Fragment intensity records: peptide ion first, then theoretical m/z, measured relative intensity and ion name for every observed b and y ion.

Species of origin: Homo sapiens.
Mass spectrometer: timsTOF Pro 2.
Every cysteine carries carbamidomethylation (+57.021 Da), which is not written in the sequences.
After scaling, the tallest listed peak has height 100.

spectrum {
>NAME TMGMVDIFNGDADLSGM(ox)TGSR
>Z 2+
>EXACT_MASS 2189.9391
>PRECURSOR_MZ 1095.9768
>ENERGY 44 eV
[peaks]
1556.701;100 y15
420.220;93 y4
421.157;89 b4
520.226;88 b5
635.253;88 b6
748.337;85 b7
624.277;82 y6
711.309;75 y7
1296.548;74 y13
567.255;73 y5
895.405;71 b8
1181.497;62 b11
1671.728;60 y16
824.393;52 y8
939.420;33 y9
1252.534;32 b12
1182.505;19 y12
1010.457;14 y10
1443.617;14 y14
1480.645;14 b14
}

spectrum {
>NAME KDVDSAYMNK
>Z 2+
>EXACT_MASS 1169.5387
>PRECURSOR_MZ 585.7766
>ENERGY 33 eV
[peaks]
828.356;100 y7
713.329;95 y6
1042.451;88 y9
555.260;79 y4
779.357;77 b7
244.129;77 b2
910.398;75 b8
927.424;67 y8
616.294;63 b6
458.225;61 b4
392.196;60 y3
343.198;60 b3
261.156;45 y2
626.297;40 y5
545.257;36 b5
1024.440;36 b9
}

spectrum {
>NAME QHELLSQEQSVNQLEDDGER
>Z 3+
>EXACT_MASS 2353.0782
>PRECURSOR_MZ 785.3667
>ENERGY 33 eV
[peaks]
590.783;100 b10(2+)
720.279;78 y6
1075.465;72 y9
833.364;47 y7
538.236;37 y9(2+)
631.286;35 y11(2+)
591.237;35 y5
547.267;34 b9(2+)
361.183;33 y3
1261.566;33 y11
817.910;29 b14(2+)
483.238;28 b8(2+)
708.367;27 b6
697.339;27 b12(2+)
759.837;27 y13(2+)
508.251;27 b4
621.336;26 b5
961.422;26 y8
882.432;25 b15(2+)
923.924;25 y16(2+)
640.318;25 b11(2+)
823.866;25 y14(2+)
836.426;24 b7
587.770;24 y10(2+)
1279.628;21 b11
476.210;16 y4
867.382;16 y15(2+)
1093.527;16 b9
1393.671;12 b12
1174.533;11 y10
761.368;10 b13(2+)
1180.559;5 b10
965.469;4 b8
1389.624;4 y12
}

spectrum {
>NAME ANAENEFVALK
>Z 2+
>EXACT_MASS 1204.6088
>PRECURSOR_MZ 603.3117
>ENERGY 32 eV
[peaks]
257.124;100 b3
949.499;99 y8
706.413;91 y6
820.456;84 y7
1134.579;79 y10
331.234;75 y3
875.389;68 b8
776.321;64 b7
1020.536;58 y9
500.210;49 b5
577.371;46 y5
946.427;42 b9
386.167;35 b4
}

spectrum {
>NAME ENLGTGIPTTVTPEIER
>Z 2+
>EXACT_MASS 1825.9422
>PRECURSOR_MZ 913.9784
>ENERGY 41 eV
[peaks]
1142.605;100 y10
685.352;68 b7
1255.689;65 y11
417.246;63 y3
1045.552;59 y9
515.246;58 b5
883.452;54 b9
1312.711;53 y12
357.177;49 b3
944.505;47 y8
843.457;41 y7
744.389;37 y6
414.198;35 b4
572.267;34 b6
1184.616;26 b12
643.341;26 y5
1413.758;18 y13
782.404;11 b8
}

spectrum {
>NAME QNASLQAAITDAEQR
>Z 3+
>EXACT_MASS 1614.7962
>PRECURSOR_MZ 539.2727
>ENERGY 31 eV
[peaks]
719.332;100 y6
503.257;59 y4
618.284;59 y5
832.416;51 y7
401.178;45 b4
432.220;40 y3
642.321;40 b6
452.230;36 y8(2+)
303.178;32 y2
897.479;32 b9
784.395;30 b8
514.262;30 b5
243.109;29 b2
974.490;24 y9
903.453;22 y8
713.358;21 b7
}

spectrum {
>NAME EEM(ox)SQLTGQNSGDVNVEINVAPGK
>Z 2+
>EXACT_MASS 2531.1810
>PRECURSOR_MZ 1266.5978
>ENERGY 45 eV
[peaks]
372.224;100 y4
301.187;89 y3
585.336;89 y6
1512.765;61 y15
827.462;40 y8
926.531;37 y9
1040.573;34 y10
}

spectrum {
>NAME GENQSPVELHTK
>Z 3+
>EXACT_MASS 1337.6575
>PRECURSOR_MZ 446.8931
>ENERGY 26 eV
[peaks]
412.237;100 y7(2+)
627.346;54 y5
823.467;51 y7
726.414;42 y6
516.205;34 b5
498.303;32 y4
429.173;24 b4
910.499;16 y8
}

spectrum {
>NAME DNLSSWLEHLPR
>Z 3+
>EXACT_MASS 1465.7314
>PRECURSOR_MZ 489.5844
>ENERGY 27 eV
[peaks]
562.796;100 y9(2+)
385.256;78 y3
475.764;75 y7(2+)
522.315;69 y4
519.280;67 y8(2+)
651.357;64 y5
272.172;57 y2
764.441;57 y6
619.338;56 y10(2+)
230.077;49 b2
517.225;38 b5
}

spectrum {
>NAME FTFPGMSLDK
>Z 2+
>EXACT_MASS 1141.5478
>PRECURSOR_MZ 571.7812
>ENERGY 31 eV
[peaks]
995.487;100 y9
249.123;80 b2
650.318;67 y6
747.371;63 y7
768.339;59 b7
894.439;36 y8
593.296;30 y5
}